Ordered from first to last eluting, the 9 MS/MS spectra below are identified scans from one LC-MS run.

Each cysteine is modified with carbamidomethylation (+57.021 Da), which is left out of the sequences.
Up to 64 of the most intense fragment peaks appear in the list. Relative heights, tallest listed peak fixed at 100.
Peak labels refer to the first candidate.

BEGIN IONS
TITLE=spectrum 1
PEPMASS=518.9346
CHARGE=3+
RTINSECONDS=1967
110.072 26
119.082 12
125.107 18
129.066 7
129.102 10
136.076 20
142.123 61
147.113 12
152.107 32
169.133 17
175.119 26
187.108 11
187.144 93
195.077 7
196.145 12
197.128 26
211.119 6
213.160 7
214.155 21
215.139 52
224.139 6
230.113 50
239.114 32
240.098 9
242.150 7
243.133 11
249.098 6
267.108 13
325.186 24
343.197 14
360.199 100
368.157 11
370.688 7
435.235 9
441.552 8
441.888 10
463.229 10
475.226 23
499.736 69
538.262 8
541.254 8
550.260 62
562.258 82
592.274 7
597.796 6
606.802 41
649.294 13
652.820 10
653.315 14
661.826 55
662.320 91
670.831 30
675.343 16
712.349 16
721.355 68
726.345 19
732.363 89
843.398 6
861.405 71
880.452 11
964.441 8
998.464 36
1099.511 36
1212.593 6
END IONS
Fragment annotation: 175.119 is y1 +R, 360.199 is y3 +GQ, 475.226 is y4 +D, 562.258 is y5 +S, 675.343 is y6 +I, 732.363 is y7 +G, 861.405 is y8 +E, 998.464 is y9 +H, 499.736 is y9(2+), 1099.511 is y10 +T, 550.260 is y10(2+), 1212.593 is y11 +I, 606.802 is y11(2+), 670.831 is y12(2+) +Q, 721.355 is y13(2+) +T, 215.139 is b2 +LT, 343.197 is b3 +Q, 880.452 is b8, 843.398 is y8-H2O, 541.254 is y10-H2O(2+), 597.796 is y11-H2O(2+), 661.826 is y12-H2O(2+), 662.320 is y12-NH3(2+), 712.349 is y13-H2O(2+), 197.128 is b2-H2O, 325.186 is b3-H2O, 187.144 is a2, 211.119 is internal-TH-CO, 214.155 is internal-QI-CO, 230.113 is internal-TQ, 239.114 is internal-TH, 242.150 is internal-QI, 249.098 is internal-HE-H2O, 267.108 is internal-HE, 368.157 is internal-THE, 110.072 is immonium H
Peptide: LTQITHEGISDGQR
ID confidence: 0.99
Alternative assignments: none found
Precursor error: +1.4 ppm | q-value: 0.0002 | Taxon: Porites lobata

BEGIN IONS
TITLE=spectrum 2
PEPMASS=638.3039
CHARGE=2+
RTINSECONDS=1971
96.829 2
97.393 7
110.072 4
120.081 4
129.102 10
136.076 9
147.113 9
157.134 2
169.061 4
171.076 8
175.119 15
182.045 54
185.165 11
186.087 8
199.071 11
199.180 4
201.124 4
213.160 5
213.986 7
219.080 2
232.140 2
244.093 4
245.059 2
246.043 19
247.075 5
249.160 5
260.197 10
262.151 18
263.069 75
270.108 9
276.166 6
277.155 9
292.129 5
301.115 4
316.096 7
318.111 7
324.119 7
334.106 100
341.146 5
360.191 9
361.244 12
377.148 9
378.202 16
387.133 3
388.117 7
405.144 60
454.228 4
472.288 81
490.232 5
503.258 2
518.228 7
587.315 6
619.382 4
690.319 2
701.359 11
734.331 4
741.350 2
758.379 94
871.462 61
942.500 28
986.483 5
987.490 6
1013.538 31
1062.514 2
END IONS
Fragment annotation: 175.119 is y1 +R, 276.166 is y2 +T, 472.288 is y4 +PV, 587.315 is y5 +D, 701.359 is y6 +N, 758.379 is y7 +G, 871.462 is y8 +I, 942.500 is y9 +A, 1013.538 is y10 +A, 263.069 is b2 +DM(ox), 334.106 is b3 +A, 405.144 is b4 +A, 518.228 is b5 +I, 741.350 is y7-NH3, 199.071 is b2-CH4SO, 245.059 is b2-H2O, 270.108 is b3-CH4SO, 316.096 is b3-H2O, 341.146 is b4-CH4SO, 387.133 is b4-H2O, 454.228 is b5-CH4SO, 377.148 is a4, 490.232 is a5, 201.124 is internal-VT, 219.080 is internal-M(ox)A
Peptide: DM(ox)AAIGNDPVTR
ID confidence: 0.99
Alternative assignments: none found
Precursor error: +0.6 ppm | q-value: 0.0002 | Taxon: Porites lobata

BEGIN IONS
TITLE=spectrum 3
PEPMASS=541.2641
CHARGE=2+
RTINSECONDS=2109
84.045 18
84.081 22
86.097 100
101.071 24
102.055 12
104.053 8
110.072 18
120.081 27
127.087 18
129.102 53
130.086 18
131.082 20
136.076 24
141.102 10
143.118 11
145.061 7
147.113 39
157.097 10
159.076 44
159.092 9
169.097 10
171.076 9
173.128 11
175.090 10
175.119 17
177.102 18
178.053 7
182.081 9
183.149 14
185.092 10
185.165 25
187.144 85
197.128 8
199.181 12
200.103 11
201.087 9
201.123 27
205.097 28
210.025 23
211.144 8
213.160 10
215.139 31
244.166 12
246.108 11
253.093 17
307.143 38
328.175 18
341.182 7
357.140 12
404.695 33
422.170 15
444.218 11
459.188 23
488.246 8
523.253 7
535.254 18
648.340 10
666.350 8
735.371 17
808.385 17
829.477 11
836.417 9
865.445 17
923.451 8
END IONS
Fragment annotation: 147.113 is y1 +K, 307.143 is y2 +C, 422.170 is y3 +D, 535.254 is y4 +L, 648.340 is y5 +I, 735.371 is y6 +S, 836.417 is y7 +T, 923.451 is y8 +S, 159.076 is b2 +TG, 246.108 is b3 +S, 129.102 is y1-H2O, 130.086 is y1-NH3, 131.082 is a2, 84.081 is immonium K-NH3, 86.097 is immonium L/I
Peptide: TGSTSILDCK
ID confidence: 0.99
Alternative assignments: none found
Precursor error: +1.4 ppm | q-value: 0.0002 | Taxon: Porites lobata

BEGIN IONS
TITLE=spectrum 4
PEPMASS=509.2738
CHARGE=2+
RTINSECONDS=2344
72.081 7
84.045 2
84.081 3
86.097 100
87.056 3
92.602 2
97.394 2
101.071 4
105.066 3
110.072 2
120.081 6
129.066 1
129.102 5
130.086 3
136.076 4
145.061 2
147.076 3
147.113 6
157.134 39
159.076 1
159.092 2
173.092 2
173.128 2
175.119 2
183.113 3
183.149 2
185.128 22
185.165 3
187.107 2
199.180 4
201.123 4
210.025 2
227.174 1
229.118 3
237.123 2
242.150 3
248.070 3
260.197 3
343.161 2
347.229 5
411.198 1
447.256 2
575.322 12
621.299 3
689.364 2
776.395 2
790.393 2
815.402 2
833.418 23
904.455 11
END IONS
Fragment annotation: 147.113 is y1 +K, 260.197 is y2 +L, 347.229 is y3 +S, 575.322 is y5 +PM, 689.364 is y6 +N, 776.395 is y7 +S, 833.418 is y8 +G, 904.455 is y9 +A, 185.128 is b2 +LA, 242.150 is b3 +G, 129.102 is y1-H2O, 130.086 is y1-NH3, 815.402 is y8-H2O, 157.134 is a2, 101.071 is internal-AG-CO, 129.066 is internal-AG, 145.061 is internal-GS, 173.128 is internal-SL-CO, 183.113 is internal-SL-H2O, 201.123 is internal-SL, 84.081 is immonium K-NH3, 86.097 is immonium L/I, 87.056 is immonium N
Peptide: LAGSNPMSLK
ID confidence: 0.99
Alternative assignments: none found
Precursor error: +0.6 ppm | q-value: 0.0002 | Taxon: Porites lobata

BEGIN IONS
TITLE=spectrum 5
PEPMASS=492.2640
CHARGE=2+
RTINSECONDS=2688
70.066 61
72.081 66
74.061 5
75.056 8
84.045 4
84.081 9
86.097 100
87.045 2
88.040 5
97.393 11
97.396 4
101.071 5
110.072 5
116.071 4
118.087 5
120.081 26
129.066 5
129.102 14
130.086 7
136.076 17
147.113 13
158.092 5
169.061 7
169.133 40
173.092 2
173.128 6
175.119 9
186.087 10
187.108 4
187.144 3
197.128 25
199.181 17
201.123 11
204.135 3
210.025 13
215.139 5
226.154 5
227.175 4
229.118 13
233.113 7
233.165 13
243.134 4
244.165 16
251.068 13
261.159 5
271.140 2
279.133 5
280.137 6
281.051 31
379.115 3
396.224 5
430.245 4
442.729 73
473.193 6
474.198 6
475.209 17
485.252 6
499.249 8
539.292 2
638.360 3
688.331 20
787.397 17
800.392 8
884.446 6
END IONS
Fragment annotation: 147.113 is y1 +K, 244.165 is y2 +P, 430.245 is y3 +W, 688.331 is y5 +EE, 787.397 is y6 +V, 884.446 is y7 +P, 442.729 is y7(2+), 197.128 is b2 +VP, 129.102 is y1-H2O, 130.086 is y1-NH3, 226.154 is y2-H2O, 271.140 is y4-H2O(2+), 169.133 is a2, 201.123 is internal-VE-CO, 229.118 is internal-VE, 70.066 is immonium P, 72.081 is immonium V, 84.045 is immonium E-H2O, 84.081 is immonium K-NH3
Peptide: VPVEEWPK
ID confidence: 0.99
Alternative assignments: none found
Precursor error: +1.1 ppm | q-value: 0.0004

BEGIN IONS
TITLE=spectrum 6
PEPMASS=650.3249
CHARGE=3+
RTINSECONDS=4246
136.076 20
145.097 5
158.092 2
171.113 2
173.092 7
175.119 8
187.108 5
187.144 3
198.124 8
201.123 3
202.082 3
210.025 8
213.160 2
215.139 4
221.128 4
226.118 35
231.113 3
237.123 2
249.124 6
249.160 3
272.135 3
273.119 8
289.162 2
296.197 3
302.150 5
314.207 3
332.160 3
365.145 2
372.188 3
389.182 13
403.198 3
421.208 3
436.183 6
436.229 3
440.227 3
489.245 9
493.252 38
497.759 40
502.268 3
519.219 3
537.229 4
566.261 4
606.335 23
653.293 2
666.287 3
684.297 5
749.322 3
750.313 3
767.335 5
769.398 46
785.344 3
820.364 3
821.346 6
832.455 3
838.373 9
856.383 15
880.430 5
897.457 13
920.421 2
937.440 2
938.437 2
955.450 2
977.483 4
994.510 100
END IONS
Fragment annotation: 175.119 is y1 +R, 289.162 is y2 +N, 436.229 is y3 +F, 493.252 is y4 +G, 606.335 is y5 +L, 769.398 is y6 +Y, 897.457 is y7 +Q, 994.510 is y8 +P, 497.759 is y8(2+), 173.092 is b2 +AT, 421.208 is b4 +FT, 785.344 is b7 +YSN, 856.383 is b8 +A, 955.450 is b9 +V, 158.092 is y1-NH3, 272.135 is y2-NH3, 880.430 is y7-NH3, 977.483 is y8-NH3, 489.245 is y8-NH3(2+), 302.150 is b3-H2O, 403.198 is b4-H2O, 566.261 is b5-H2O, 653.293 is b6-H2O, 767.335 is b7-H2O, 838.373 is b8-H2O, 937.440 is b9-H2O, 145.097 is a2, 171.113 is internal-AV, 198.124 is internal-PQ-CO, 202.082 is internal-SN, 221.128 is internal-TF-CO, 226.118 is internal-PQ, 231.113 is internal-TF-H2O, 249.124 is internal-TF, 273.119 is internal-SNA, 365.145 is internal-YSN, 372.188 is internal-SNAV, 389.182 is internal-PQY, 436.183 is internal-YSNA, 502.268 is internal-PQYL, 136.076 is immonium Y, 938.437 is b9-H2O isotope
Peptide: ATFTYSNAVPQYLGFNR
ID confidence: 0.99
Alternative assignments: none found
Precursor error: +2.5 ppm | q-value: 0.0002 | Taxon: Porites lobata

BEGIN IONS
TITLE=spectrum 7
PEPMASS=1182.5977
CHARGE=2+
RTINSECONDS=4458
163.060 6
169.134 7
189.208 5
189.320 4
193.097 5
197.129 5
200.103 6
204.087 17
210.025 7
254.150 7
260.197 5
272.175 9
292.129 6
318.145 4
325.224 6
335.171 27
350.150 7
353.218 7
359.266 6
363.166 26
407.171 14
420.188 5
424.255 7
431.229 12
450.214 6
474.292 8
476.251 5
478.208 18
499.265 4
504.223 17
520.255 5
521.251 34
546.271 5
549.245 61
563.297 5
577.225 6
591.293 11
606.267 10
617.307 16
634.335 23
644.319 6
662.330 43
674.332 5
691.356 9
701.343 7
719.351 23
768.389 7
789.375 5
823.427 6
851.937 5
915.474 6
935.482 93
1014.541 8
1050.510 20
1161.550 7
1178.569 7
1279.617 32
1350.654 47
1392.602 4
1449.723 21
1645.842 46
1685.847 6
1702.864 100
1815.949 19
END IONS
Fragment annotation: 260.197 is y2 +IK, 359.266 is y3 +V, 474.292 is y4 +D, 935.482 is y8, 1050.510 is y9 +D, 1178.569 is y10 +Q, 1279.617 is y11 +T, 1350.654 is y12 +A, 1449.723 is y13 +V, 1645.842 is y15 +PV, 823.427 is y15(2+), 1702.864 is y16 +G, 851.937 is y16(2+), 1815.949 is y17 +I, 200.103 is b3 +AAG, 363.166 is b4 +Y, 549.245 is b5 +W, 662.330 is b6 +I, 719.351 is b7 +G, 915.474 is b9 +PV, 1014.541 is b10 +V, 1161.550 is y10-NH3, 1685.847 is y16-NH3, 644.319 is b6-H2O, 701.343 is b7-H2O, 335.171 is a4, 521.251 is a5, 634.335 is a6, 691.356 is a7, 169.134 is internal-PV-CO, 197.129 is internal-PV, 254.150 is internal-GPV, 292.129 is internal-AGY, 350.150 is internal-YW, 353.218 is internal-GPVV, 407.171 is internal-GYW, 478.208 is internal-AGYW, 520.255 is internal-GYWI, 577.225 is internal-PNSYD
Peptide: AAGYWIGPVVATQDPNSYDVIK
ID confidence: 0.99
Alternative assignments: none found
Precursor error: +0.5 ppm | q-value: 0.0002 | Taxon: Porites lobata

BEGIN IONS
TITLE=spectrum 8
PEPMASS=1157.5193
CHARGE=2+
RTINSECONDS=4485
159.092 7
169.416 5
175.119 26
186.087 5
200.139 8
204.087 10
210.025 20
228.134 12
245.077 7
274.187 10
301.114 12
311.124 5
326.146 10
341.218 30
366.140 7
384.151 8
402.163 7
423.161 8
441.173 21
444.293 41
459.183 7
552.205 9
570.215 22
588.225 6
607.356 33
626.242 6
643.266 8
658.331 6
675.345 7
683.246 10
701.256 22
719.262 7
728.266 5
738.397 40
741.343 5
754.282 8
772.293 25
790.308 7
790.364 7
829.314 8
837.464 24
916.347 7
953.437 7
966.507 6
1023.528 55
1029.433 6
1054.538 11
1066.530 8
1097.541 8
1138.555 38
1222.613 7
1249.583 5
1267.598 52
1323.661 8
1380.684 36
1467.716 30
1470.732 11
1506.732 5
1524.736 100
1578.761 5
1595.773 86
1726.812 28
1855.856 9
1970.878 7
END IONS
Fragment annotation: 175.119 is y1 +R, 274.187 is y2 +V, 444.293 is y4 +GL, 607.356 is y5 +Y, 738.397 is y6 +M, 837.464 is y7 +V, 966.507 is y8 +E, 1023.528 is y9 +G, 1138.555 is y10 +D, 1267.598 is y11 +E, 1380.684 is y12 +L, 1467.716 is y13 +S, 1524.736 is y14 +G, 1595.773 is y15 +A, 1726.812 is y16 +M, 1855.856 is y17 +E, 1970.878 is y18 +D, 459.183 is b6, 588.225 is b7 +E, 719.262 is b8 +M, 790.308 is b9 +A, 1249.583 is y11-H2O, 1506.732 is y14-H2O, 326.146 is b5-H2O, 441.173 is b6-H2O, 570.215 is b7-H2O, 701.256 is b8-H2O, 772.293 is b9-H2O, 829.314 is b10-H2O, 916.347 is b11-H2O, 1029.433 is b12-H2O, 186.087 is internal-GGA, 245.077 is internal-DE, 301.114 is internal-GGAD
Peptide: GTGGADEMAGSLEDGEVMYGLVR
ID confidence: 0.99
Alternative assignments: none found
Precursor error: -0.5 ppm | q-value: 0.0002

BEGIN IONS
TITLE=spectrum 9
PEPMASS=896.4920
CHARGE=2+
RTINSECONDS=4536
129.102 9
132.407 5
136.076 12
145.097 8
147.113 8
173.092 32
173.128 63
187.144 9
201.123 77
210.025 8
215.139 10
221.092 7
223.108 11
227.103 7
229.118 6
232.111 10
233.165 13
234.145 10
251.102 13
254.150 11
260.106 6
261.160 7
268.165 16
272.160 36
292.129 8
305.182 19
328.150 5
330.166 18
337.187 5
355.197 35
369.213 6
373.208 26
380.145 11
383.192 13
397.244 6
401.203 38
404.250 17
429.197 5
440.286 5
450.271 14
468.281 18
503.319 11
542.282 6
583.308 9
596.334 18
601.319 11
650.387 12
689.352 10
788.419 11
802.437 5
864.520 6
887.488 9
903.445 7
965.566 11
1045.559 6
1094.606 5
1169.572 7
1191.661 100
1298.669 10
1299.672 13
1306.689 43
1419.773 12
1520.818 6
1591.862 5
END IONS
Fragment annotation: 147.113 is y1 +K, 234.145 is y2 +S, 305.182 is y3 +A, 404.250 is y4 +V, 503.319 is y5 +V, 650.387 is y6 +F, 864.520 is y8 +TL, 965.566 is y9 +T, 1094.606 is y10 +E, 1191.661 is y11 +P, 596.334 is y11(2+), 1306.689 is y12 +D, 1419.773 is y13 +L, 1520.818 is y14 +T, 1591.862 is y15 +A, 201.123 is b2 +TV, 272.160 is b3 +A, 373.208 is b4 +T, 601.319 is b6 +LD, 129.102 is y1-H2O, 254.150 is b3-H2O, 355.197 is b4-H2O, 468.281 is b5-H2O, 583.308 is b6-H2O, 173.128 is a2, 887.488 is p-H2O(2+), 145.097 is internal-AT-CO, 173.092 is internal-AT, 187.144 is internal-TL-CO, 215.139 is internal-TL, 227.103 is internal-PE, 229.118 is internal-LD, 233.165 is internal-LF-CO, 261.160 is internal-LF, 328.150 is internal-PET, 330.166 is internal-TLD, 401.203 is internal-ATLD, 429.197 is internal-PETT, 542.282 is internal-PETTL, 689.352 is internal-PETTLF
Peptide: TVATLDPETTLFVVASK
ID confidence: 0.99
Alternative assignments: none found
Precursor error: +1.6 ppm | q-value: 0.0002 | Taxon: Porites lobata

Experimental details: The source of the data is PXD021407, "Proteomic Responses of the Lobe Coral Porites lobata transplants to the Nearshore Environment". Sample from Porites lobata. Recorded for this sample: material: coral fragment; extract: host S9 post-mitochondrial protein fraction, tryptic digest. Protease: trypsin. Precursors were fragmented using HCD; instrument: Q Exactive.